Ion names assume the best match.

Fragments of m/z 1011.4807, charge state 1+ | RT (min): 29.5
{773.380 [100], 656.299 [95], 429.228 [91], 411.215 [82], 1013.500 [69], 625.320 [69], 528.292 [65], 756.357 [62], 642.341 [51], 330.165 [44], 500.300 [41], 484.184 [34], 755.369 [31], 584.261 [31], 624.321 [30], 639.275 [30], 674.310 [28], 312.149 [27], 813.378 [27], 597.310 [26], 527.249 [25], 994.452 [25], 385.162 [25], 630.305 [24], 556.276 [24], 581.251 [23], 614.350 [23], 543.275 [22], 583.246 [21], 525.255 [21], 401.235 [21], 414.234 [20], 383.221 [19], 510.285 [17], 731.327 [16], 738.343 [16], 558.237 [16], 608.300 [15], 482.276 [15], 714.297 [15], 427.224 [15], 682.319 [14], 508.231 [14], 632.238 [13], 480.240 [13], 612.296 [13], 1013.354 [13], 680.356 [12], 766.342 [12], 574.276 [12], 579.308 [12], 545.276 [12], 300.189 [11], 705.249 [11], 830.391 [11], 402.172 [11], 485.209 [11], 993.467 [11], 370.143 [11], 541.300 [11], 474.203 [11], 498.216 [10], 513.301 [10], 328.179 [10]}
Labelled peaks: 370.143 [y3 +MGY] | 484.184 [y4 +N] | 583.246 [y5 +V] | 682.319 [y6 +V] | 330.165 [b3 +VET] | 429.228 [b4 +V] | 528.292 [b5 +V] | 642.341 [b6 +N] | 773.380 [b7 +M] | 830.391 [b8 +G] | 766.342 [y7-NH3] | 411.215 [b4-H2O] | 510.285 [b5-H2O] | 624.321 [b6-H2O] | 625.320 [b6-NH3] | 755.369 [b7-H2O] | 756.357 [b7-NH3] | 813.378 [b8-NH3] | 401.235 [a4] | 500.300 [a5] | 614.350 [a6] | 993.467 [p-H2O] | 994.452 [p-NH3] | 300.189 [int. TVV] | 402.172 [int. VNMG] | 414.234 [int. TVVN]
Peptide candidates:
1) VETVVNMGY [0.99]
Modifications: none
Intensity explained: 54%
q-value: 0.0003
Protein's organism: Homo sapiens

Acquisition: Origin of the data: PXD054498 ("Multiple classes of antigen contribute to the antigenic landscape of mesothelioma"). Taxonomy: Homo sapiens. Recorded for this sample: material: pleural effusion cells; clinical group: epithelioid malignant pleural mesothelioma; extract: HLA class I peptides (W6/32 immunoprecipitation). The experiment did not involve protease digestion of the sample. The data come from Bruker Daltonics timsTOF series.